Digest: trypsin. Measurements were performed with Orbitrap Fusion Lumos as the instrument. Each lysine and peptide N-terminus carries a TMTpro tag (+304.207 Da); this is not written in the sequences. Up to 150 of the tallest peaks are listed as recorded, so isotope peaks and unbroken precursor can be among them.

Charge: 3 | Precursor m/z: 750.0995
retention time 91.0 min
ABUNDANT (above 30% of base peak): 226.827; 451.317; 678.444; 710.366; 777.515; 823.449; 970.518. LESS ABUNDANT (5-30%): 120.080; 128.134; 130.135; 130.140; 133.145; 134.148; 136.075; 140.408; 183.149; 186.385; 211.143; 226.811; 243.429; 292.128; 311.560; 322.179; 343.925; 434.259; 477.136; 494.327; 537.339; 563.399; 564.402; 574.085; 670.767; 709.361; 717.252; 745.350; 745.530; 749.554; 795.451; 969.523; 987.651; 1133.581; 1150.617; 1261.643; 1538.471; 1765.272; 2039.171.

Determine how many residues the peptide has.
The peptide is 13 residues long.

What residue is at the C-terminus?
It is lysine (K).

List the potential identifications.
EFELFYQPIVNLK
ID confidence: high, 99%
Other candidates: none in contention

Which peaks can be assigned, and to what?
[(120.080, "imm(F)"), (128.134, "tag reporter"), (130.135, "tag reporter"), (130.140, "tag reporter"), (133.145, "tag reporter"), (134.148, "tag reporter"), (136.075, "imm(Y)"), (183.149, "int PI-CO"), (211.143, "int PI"), (292.128, "int YQ"), (434.259, "b1"), (451.317, "y1"), (494.327, "y6++"), (537.339, "int PIVNL"), (564.402, "y2"), (678.444, "y3"), (710.366, "b3"), (777.515, "y4"), (795.451, "a4"), (823.449, "b4"), (970.518, "b5"), (987.651, "y6"), (1133.581, "b6"), (1261.643, "b7")]

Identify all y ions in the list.
y1, y2, y3, y4 and y6.

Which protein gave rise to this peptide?
Signal transduction protein (Bd1971, Q6MLN6), residues 158 to 170.

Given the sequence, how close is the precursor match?
We calculate m/z 750.1006, so the error is -1.5 ppm.